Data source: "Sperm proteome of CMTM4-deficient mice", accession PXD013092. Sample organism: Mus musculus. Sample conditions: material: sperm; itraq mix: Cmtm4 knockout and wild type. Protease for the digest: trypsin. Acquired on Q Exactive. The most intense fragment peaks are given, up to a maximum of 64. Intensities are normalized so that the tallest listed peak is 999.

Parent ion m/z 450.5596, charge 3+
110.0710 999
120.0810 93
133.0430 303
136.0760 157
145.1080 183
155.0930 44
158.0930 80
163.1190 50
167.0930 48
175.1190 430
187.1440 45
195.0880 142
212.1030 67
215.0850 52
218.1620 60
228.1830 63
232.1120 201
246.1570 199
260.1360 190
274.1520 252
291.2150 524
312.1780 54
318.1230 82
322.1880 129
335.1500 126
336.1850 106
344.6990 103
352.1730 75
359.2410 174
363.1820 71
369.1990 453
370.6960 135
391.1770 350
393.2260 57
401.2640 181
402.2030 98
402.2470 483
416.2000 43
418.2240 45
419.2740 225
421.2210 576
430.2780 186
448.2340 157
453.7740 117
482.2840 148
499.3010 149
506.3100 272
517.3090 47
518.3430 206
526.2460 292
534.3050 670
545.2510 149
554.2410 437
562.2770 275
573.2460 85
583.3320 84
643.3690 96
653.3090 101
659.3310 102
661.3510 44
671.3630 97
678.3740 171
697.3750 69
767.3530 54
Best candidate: [+144.1021]-DMYVNTIGHR (very likely)
Matched intensity: 36%; Bond coverage: 9 of 9; Organism: Mus musculus
What each peak is: imm(H) at 110.0710, y3 at 369.1990, b3 at 554.2410, y1 at 175.1190, b2 at 391.1770, a3 at 526.2460, b1 at 260.1360, tag ion at 145.1080, imm(Y) at 136.0760, y4 at 482.2840, b4 at 653.3090, y5 at 583.3320, y1-NH3 at 158.0930, y3-NH3 at 352.1730, a2 at 363.1820, y6 at 697.3750, b5 at 767.3530, y2 at 312.1780